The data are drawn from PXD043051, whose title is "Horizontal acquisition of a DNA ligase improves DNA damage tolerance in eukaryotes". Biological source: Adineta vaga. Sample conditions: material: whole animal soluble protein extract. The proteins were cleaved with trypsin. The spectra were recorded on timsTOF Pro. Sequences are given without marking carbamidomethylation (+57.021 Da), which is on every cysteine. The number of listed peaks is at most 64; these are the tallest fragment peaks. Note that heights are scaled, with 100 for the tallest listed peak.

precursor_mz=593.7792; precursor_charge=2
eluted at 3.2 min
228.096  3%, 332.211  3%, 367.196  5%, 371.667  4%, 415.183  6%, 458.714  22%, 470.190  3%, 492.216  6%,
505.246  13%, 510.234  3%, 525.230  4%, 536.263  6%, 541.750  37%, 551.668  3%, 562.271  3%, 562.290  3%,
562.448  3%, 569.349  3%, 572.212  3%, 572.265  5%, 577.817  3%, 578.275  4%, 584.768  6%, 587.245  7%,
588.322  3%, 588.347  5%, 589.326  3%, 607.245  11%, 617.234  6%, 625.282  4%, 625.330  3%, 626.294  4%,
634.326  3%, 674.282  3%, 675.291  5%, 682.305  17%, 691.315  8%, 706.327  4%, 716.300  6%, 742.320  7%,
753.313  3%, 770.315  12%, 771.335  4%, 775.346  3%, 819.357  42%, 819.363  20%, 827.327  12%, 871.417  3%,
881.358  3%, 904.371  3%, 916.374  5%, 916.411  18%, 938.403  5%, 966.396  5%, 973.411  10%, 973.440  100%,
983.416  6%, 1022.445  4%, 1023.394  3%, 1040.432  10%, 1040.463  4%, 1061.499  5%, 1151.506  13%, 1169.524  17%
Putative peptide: NVGPHGEEYGK
Estimated probability: 99%
Competing matches: nothing close
Modifications: none | Monoisotopic mass: 1185.5415 Da | Matched intensity: 44% | Backbone bonds with an ion: 9 of 10 | Neutral mass: 1185.544 Da | Stretches of unproven order: N1-V2
Peak assignments:
228.096  3% <?>, 332.211  3% <?>, 367.196  5% <y3>, 371.667  4% <?>, 415.183  6% <?>, 458.714  22% <y8++>, 470.190  3% <?>, 492.216  6% <b9++>,
505.246  13% <b5>, 510.234  3% <?>, 525.230  4% <?>, 536.263  6% <?>, 541.750  37% <?>, 551.668  3% <?>, 562.271  3% <b6>, 562.290  3% <?>,
562.448  3% <?>, 569.349  3% <?>, 572.212  3% <?>, 572.265  5% <?>, 577.817  3% <?>, 578.275  4% <?>, 584.768  6% <parent-H2O++>, 587.245  7% <?>,
588.322  3% <?>, 588.347  5% <?>, 589.326  3% <?>, 607.245  11% <?>, 617.234  6% <?>, 625.282  4% <y5>, 625.330  3% <?>, 626.294  4% <?>,
634.326  3% <?>, 674.282  3% <b7-NH3>, 675.291  5% <?>, 682.305  17% <y6>, 691.315  8% <b7>, 706.327  4% <?>, 716.300  6% <?>, 742.320  7% <?>,
753.313  3% <?>, 770.315  12% <?>, 771.335  4% <?>, 775.346  3% <?>, 819.357  42% <?>, 819.363  20% <y7>, 827.327  12% <?>, 871.417  3% <?>,
881.358  3% <?>, 904.371  3% <?>, 916.374  5% <?>, 916.411  18% <y8>, 938.403  5% <?>, 966.396  5% <b9-NH3>, 973.411  10% <?>, 973.440  100% <y9>,
983.416  6% <b9>, 1022.445  4% <b10-H2O>, 1023.394  3% <?>, 1040.432  10% <b10>, 1040.463  4% <?>, 1061.499  5% <?>, 1151.506  13% <?>, 1169.524  17% <?>